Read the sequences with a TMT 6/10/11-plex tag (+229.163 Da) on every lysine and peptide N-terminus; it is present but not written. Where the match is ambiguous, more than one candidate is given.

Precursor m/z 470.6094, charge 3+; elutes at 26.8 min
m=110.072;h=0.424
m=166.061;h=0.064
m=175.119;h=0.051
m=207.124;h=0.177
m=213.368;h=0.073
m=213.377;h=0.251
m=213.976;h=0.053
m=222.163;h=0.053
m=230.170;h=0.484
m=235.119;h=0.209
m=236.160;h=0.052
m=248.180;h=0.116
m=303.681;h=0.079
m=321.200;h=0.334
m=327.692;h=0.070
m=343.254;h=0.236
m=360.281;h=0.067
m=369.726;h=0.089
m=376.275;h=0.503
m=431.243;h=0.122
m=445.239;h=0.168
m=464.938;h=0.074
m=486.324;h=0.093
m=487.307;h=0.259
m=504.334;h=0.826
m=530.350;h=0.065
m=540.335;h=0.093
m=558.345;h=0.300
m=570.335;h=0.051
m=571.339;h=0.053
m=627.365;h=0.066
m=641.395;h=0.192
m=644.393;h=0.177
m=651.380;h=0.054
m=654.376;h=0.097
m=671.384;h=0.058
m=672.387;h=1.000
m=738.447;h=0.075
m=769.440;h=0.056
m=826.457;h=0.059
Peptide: LQSNPHQK (prob. 0.99)
Modified residues: only the fixed ones
Calculated mass: 1408.8192 Da
Precursor mass error: -9.1 ppm
Share of listed intensity explained: 81%
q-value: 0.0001
Source protein: N-acyl-aliphatic-L-amino acid amidohydrolase (ACY1, F6R8T8)
Protein positions: 237-244
Taxon: Equus caballus
Neutral mass: 1408.806 Da
Residues the ladder does not order: Q2-S3
Fragment ions: H immonium = 110.072, int. PH-CO = 207.124, whole tag = 230.170, int. PH = 235.119, y3++ = 321.200, b1 = 343.254, y4++ = 369.726, y1 = 376.275, b6-NH3++ = 445.239, precursor-NH3+++ = 464.938, y2-H2O = 486.324, y2-NH3 = 487.307, y2 = 504.334, a3 = 530.350, b3-H2O = 540.335, b3 = 558.345, y3 = 641.395, a4 = 644.393, b4-H2O = 654.376, b4 = 672.387, y4 = 738.447, b5 = 769.440

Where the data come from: Material from Equus caballus was analysed. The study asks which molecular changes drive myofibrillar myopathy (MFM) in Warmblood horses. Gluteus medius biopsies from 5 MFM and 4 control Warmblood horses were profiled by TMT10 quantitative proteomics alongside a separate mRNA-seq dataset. Recorded for this sample: strain: Warmblood; material: gluteus medius muscle; mixed groups: myofibrillar myopathy and control horses in one TMT10 set; extract: RIPA buffer protein extract, tryptic peptides. The proteins had been digested by trypsin. Which instrument? Q Exactive HF.